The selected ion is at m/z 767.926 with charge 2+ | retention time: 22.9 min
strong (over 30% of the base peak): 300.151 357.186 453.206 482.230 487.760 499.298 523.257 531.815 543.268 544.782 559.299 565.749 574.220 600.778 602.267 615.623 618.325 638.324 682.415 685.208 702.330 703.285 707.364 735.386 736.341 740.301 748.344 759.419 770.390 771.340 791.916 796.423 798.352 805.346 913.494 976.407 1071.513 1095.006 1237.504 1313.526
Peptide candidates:
#1 KPLETLGSSPPPPSK [60%]
Neutral mass: 1533.837 Da
Annotation: {"682.415": "b6", "759.419": "p-NH3²⁺", "796.423": "y8", "913.494": "b9"}

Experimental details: The sample was obtained from Arabidopsis thaliana. Conditions of this sample: extract: IgG bead affinity purification, in-gel tryptic digest. Proteins were proteolysed with trypsin. Acquisition instrument: maXis.